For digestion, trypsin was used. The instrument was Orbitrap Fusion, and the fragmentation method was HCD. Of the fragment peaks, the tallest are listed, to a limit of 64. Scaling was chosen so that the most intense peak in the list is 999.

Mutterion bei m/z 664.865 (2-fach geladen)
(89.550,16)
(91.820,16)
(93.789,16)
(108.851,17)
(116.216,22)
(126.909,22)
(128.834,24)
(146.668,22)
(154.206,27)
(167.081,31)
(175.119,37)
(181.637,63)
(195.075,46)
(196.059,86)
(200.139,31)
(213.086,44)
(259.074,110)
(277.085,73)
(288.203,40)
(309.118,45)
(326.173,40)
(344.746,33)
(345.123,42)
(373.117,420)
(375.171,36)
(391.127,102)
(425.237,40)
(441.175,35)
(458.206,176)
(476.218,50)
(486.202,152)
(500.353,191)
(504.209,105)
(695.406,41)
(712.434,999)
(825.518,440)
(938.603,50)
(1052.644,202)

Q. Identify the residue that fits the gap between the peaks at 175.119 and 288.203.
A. gap=113.084; residue=leucine or isoleucine (L/I); residue mass=113.084

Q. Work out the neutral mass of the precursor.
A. 1327.715 Da, which is the difference m/z − 1.00728 multiplied by 2.

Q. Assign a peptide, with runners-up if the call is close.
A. EM[Oxidation]NLLPDIVIR
Probability correct: 0.99
Also possible: n/a

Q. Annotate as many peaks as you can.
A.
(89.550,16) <n/a>
(91.820,16) <n/a>
(93.789,16) <n/a>
(108.851,17) <n/a>
(116.216,22) <n/a>
(126.909,22) <n/a>
(128.834,24) <n/a>
(146.668,22) <n/a>
(154.206,27) <n/a>
(167.081,31) <n/a>
(175.119,37) <y1>
(181.637,63) <n/a>
(195.075,46) <n/a>
(196.059,86) <n/a>
(200.139,31) <n/a>
(213.086,44) <b2-CH4SO>
(259.074,110) <b2-H2O>
(277.085,73) <b2>
(288.203,40) <y2>
(309.118,45) <n/a>
(326.173,40) <internal LPD>
(344.746,33) <n/a>
(345.123,42) <n/a>
(373.117,420) <b3-H2O>
(375.171,36) <internal M[Oxidation]NL>
(391.127,102) <b3>
(425.237,40) <internal PDIV>
(441.175,35) <n/a>
(458.206,176) <n/a>
(476.218,50) <a4>
(486.202,152) <b4-H2O>
(500.353,191) <y4>
(504.209,105) <b4>
(695.406,41) <y6-NH3>
(712.434,999) <y6>
(825.518,440) <y7>
(938.603,50) <y8>
(1052.644,202) <y9>

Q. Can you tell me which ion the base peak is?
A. m/z 712.434 is y6: the last 6 residues (PDIVIR), charge 1+.

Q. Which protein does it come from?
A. Uncharacterized protein (At4g33110, A0A654FV30), residues 21 to 31 (not unique: other genes encoding it, 3).